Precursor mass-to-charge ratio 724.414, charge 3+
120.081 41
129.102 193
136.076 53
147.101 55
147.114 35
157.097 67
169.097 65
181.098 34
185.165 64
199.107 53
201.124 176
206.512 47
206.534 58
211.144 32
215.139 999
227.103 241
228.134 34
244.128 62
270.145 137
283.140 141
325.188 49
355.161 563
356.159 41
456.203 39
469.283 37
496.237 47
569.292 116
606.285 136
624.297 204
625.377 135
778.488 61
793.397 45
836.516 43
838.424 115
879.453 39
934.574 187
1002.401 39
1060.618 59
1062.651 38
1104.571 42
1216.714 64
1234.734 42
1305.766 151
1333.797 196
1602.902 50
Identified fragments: 215.139 y2 +PV, 569.292 y5 +PEQ, 838.424 y8 +PAT, 157.097 b2 +GV, 228.134 b3 +A, 469.283 b6 +GAL, 625.377 b7 +R, 934.574 b10 +PLV, 1062.651 b11 +Q, 1234.734 b13 +AT, 1333.797 b14 +V, 1602.902 b17 +PAT, 325.188 y3-H2O, 1216.714 b13-H2O, 129.102 a2, 169.097 int. PA, 181.098 int. TP-H2O, 199.107 int. TP, 201.124 int. TV, 211.144 int. PL, 227.103 int. PE, 270.145 int. PAT, 355.161 int. PEQ, 496.237 int. PATPE, 624.297 int. PATPEQ
ID: GVAGALRPLVQATVPATPEQPV
Confidence: 0.90
Molecular formula: C97H163N27O29
Calculated monoisotopic mass: 2170.2110 Da
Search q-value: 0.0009
Neutral mass: 2170.220 Da
Residues the ladder does not order: G1-V2, G4-L6, P8-V10, A12-T13, P15-T17, P18-Q20, P21-V22

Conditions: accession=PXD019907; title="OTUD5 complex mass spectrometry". The sample comes from Homo sapiens. Sample conditions: strain: Hep3B; material: nuclear extract; genotype: stable Flag-OTUD5 overexpression; treatment: bait: Flag-OTUD5; medium: DMEM with 10% FBS; extract: anti-Flag M2 immunoprecipitation. Digestion: trypsin. Mass spectrometer: Q Exactive HF. Fragmentation method: HCD.